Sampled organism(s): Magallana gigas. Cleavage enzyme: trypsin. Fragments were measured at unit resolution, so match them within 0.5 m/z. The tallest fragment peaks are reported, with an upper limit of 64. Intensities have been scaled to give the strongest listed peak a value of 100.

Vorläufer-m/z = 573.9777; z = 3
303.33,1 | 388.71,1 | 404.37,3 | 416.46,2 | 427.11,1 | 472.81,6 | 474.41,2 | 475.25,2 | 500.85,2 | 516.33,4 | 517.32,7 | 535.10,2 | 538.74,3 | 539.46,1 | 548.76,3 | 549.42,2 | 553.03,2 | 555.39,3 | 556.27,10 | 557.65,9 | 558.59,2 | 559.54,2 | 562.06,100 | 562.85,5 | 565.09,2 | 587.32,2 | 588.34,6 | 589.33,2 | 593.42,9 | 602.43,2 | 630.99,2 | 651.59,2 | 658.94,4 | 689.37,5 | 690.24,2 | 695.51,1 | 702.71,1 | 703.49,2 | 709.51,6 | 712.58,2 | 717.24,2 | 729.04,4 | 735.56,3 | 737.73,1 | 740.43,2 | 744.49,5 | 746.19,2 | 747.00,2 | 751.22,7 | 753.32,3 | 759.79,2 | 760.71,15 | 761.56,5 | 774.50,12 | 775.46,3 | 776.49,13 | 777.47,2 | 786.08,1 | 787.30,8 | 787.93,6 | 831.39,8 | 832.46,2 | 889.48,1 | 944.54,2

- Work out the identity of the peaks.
  404.37 y4, 517.32 y5 +L, 689.37 y7 +TA, 776.49 y8 +S, 753.32 y14++, 831.39 b7, 944.54 b8 +L, 472.81 b8++, 516.33 b9++ +S, 602.43 b11++ +TA, 658.94 b12++ +L, 709.51 b13++ +T, 593.42 b11-H2O++, 557.65 b10-H2O++ or y11-H2O++, 690.24 y7 M+1, 777.47 y8 M+1, 832.46 b7 M+1

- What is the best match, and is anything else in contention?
  LTEMINELSTALTGVK
Confidence in the match: very strong, 99%

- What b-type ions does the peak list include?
  b7, b8, b9, b11, b12 and b13.

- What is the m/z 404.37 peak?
  The ion observed at m/z 404.37 is y4. It represents the last 4 residues (TGVK), charge 1+.

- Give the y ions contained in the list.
  y4, y5, y7, y8 and y14.

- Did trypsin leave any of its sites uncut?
  Count: 0.